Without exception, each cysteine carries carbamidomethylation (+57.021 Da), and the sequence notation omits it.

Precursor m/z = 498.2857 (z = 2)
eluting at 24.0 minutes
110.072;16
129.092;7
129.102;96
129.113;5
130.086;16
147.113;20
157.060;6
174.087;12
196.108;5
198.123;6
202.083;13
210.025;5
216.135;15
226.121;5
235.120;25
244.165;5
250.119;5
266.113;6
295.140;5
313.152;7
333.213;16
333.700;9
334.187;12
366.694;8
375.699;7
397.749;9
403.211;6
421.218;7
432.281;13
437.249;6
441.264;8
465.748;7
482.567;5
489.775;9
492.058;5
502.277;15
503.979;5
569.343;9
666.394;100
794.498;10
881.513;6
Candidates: {"NSKPHVSVK": "very strong"}
Error: +0.9 ppm
Matched intensity: 81%
Bonds covered: 8 of 8
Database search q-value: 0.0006
Precursor neutral mass: 994.557 Da
Order not shown by the fragments: none
Assigned peaks:
imm H: 110.072
y1-H2O: 129.102
y1-NH3: 130.086
y1: 147.113
a2: 174.087
internal-SK-H2O: 198.123
b2: 202.083
internal-SK: 216.135
internal-PH: 235.120
b3-NH3: 313.152
y3: 333.213
y6²⁺: 333.700
internal-PHV: 334.187
b7-H2O²⁺: 366.694
b7²⁺: 375.699
y7²⁺: 397.749
internal-PHVS: 421.218
y4: 432.281
y8²⁺: 441.264
precursor-NH3²⁺: 489.775
y5: 569.343
y6: 666.394
y7: 794.498
y8: 881.513

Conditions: Enzyme: trypsin. The mass spectrometer used was Q Exactive, with HCD as the fragmentation method.